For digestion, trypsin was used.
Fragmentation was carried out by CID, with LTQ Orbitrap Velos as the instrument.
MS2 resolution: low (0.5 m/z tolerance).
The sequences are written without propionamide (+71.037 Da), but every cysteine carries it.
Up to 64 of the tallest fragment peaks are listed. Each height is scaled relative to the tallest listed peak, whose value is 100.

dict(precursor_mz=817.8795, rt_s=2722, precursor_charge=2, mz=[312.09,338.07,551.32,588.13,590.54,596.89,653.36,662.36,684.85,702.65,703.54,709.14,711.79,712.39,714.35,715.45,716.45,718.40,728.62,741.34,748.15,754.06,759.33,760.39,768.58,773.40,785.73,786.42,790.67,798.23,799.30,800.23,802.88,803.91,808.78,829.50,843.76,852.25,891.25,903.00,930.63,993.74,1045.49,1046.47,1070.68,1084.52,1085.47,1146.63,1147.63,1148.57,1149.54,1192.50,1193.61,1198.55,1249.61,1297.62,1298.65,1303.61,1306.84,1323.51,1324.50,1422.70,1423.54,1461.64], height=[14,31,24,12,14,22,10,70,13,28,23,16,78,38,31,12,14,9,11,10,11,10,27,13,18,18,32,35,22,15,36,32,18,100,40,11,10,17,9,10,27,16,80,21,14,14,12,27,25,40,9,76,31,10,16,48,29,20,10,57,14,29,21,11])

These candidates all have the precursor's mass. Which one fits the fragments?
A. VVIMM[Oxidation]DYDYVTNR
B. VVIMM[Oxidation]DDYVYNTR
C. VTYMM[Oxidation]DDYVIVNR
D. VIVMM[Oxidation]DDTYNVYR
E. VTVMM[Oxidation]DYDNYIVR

It is D, VIVMM[Oxidation]DDTYNVYR. Matches (b and y ions) = 11 for A, 10 for B, 2 for C, 17 for D and 2 for E.

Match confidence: 99%
Assignments: {"y2": 338.07, "y4": 551.32, "y9^2+": 596.89, "y10^2+": 662.36, "y11^2+": 711.79, "y5": 714.35, "y5 M+1": 715.45, "y12^2+": 768.58, "precursor-H2O^2+": 808.78, "y8": 1045.49, "y8 M+1": 1046.47, "b9": 1084.52, "b9 M+1": 1085.47, "y9": 1192.50, "y9 M+1": 1193.61, "b10": 1198.55, "b11": 1297.62, "b11 M+1": 1298.65, "y10": 1323.51, "y10 M+1": 1324.50, "y11": 1422.70, "y11 M+1": 1423.54}